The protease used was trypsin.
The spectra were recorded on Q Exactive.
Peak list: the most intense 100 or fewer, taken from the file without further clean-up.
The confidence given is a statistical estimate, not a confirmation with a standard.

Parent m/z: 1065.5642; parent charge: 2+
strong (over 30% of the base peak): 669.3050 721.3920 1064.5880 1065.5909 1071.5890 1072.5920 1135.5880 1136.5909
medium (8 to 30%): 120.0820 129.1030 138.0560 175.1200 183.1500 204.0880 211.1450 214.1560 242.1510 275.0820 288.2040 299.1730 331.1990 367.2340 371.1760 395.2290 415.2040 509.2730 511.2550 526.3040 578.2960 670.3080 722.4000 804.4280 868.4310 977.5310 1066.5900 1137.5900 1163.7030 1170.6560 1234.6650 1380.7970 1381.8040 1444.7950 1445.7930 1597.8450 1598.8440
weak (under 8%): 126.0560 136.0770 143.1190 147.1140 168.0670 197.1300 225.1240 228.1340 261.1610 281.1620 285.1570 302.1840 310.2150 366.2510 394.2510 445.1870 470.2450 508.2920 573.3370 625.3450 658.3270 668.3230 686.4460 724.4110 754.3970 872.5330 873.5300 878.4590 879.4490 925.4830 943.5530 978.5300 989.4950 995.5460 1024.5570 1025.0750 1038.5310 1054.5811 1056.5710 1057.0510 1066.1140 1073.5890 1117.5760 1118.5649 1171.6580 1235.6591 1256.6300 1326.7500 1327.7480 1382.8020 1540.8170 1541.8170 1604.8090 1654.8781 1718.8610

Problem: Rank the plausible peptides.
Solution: QIGINC[+57.0215]PIVPGIM[+15.9949]PISNYK, 0.99

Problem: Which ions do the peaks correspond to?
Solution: 129.10 (y1-H2O), 136.08 (Imm-Y), 147.11 (y1), 183.15 (PI-CO internal), 197.13 (VP internal), 211.15 (PI internal), 214.16 (a2), 225.12 (b2-NH3), 228.13 (IN internal), 242.15 (b2), 275.08 (NC[+57.0215] internal), 281.16 (b3-H2O), 285.16 (GIN internal), 299.17 (b3), 310.22 (PIV internal), 367.23 (IVPG internal), 371.18 (C[+57.0215]PI internal), 394.25 (b4-H2O), 395.23 (b4-NH3), 415.20 (PGIM[+15.9949] internal), 445.19 (GINC[+57.0215] internal), 470.25 (C[+57.0215]PIV internal), 508.29 (b5-H2O), 509.27 (b5-NH3), 511.26 (y4), 526.30 (b5), 625.35 (PGIM[+15.9949]PI internal), 668.32 (b6-H2O), 669.31 (b6-NH3), 670.31 (b6-NH3 iso1), 721.39 (y6), 722.40 (y6 iso1), 804.43 (y7-CH4SO), 868.43 (y7), 878.46 (b8-H2O), 879.45 (b8-NH3), 977.53 (b9-H2O), 978.53 (b9-H2O iso1), 995.55 (b9), 1038.53 (y9), 1056.57 (precursor-H2O++), 1057.05 (precursor-NH3++), 1071.59 (y10-CH4SO), 1072.59 (y10-CH4SO iso1), 1073.59 (y10-CH4SO iso2), 1117.58 (y10-H2O), 1118.56 (y10-NH3), 1135.59 (y10), 1136.59 (y10 iso1), 1137.59 (y10 iso2), 1170.66 (y11-CH4SO), 1171.66 (y11-CH4SO iso1), 1234.67 (y11), 1235.66 (y11 iso1), 1380.80 (y13-CH4SO), 1381.80 (y13-CH4SO iso1), 1382.80 (y13-CH4SO iso2), 1444.80 (y13), 1445.79 (y13 iso1), 1604.81 (y14), 1654.88 (y15-CH4SO), 1718.86 (y15)

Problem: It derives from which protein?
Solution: Methylenetetrahydrofolate reductase (NADH) 1 (MTHFR1, Q9SE60), residues 210 to 228; it is shared, with other genes numbering 1.

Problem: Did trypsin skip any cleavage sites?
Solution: Zero missed sites.